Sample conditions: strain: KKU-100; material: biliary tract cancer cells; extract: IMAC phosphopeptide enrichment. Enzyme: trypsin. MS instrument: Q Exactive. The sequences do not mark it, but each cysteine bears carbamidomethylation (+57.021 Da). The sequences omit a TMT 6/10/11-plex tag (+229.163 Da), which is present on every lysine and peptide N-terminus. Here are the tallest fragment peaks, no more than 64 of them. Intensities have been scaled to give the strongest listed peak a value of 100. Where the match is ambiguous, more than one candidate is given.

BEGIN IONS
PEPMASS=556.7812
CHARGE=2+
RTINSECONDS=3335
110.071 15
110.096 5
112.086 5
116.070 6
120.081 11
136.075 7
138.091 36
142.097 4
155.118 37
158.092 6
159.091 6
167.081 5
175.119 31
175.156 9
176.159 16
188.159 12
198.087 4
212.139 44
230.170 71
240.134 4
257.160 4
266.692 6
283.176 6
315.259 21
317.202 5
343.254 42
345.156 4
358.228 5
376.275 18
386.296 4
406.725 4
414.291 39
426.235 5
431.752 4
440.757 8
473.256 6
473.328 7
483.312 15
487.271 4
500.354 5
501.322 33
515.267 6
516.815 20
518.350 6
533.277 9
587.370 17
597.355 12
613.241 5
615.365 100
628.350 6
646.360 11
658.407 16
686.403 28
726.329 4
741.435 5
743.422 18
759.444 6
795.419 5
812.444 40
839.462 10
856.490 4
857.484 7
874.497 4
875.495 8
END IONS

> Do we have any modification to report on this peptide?
Yes, it carries phosphorylation on S7.

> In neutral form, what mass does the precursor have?
The calculation (m/z − 1.00728) × 2 returns 1111.548 Da.

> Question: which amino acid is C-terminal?
The residue is alanine (A).

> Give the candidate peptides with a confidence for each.
IASNAGS[Phospho]IA, probability 0.99

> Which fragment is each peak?
whole tag 230.170, a1 315.259, b1 343.254, a2 386.296, b2 414.291, a3 473.328, b3-H2O 483.312, b3 501.322, a4 587.370, b4-H2O 597.355, b4 615.365, a5 658.407, b5 686.403, b6 743.422, b7-H3PO4 812.444